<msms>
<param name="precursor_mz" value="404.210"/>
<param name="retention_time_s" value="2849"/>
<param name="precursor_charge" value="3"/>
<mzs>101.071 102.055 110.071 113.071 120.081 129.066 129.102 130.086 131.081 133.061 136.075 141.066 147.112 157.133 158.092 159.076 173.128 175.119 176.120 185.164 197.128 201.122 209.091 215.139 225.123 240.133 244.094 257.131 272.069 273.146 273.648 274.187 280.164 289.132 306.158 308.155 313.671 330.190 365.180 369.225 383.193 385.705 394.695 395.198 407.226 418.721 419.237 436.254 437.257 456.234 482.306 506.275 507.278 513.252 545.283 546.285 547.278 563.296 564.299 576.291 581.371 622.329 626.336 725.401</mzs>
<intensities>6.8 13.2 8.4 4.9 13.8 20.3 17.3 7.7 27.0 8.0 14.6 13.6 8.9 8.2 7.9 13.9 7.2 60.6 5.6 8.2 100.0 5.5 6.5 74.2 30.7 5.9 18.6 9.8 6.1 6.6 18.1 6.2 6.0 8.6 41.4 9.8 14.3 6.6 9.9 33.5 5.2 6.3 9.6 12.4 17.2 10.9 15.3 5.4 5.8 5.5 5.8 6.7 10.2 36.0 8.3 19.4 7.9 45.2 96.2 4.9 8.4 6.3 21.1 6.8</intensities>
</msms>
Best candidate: EIDQVIGSH[Carbamidomethyl]R
P(correct): 70%
Next best: none of these (prob. 30%)
Precursor neutral mass: 1209.608 Da
Ion assignments: 101.071 -> immonium Q, 102.055 -> a1, 110.071 -> immonium H, 158.092 -> y1-NH3, 175.119 -> y1, 176.120 -> y1 M+1, 215.139 -> a2, 225.123 -> b2-H2O, 257.131 -> y4(2+), 313.671 -> y5(2+), 418.721 -> y7-NH3(2+), 456.234 -> y3, 513.252 -> y4, 626.336 -> y5, 725.401 -> y6

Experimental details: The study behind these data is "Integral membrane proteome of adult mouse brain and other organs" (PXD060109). The sample under study is from Mus musculus. Recorded for this sample: genotype: wild type; material: lung; extract: integral membrane fraction (carbonate-extracted); time: adult. Peptides were generated by digestion with trypsin.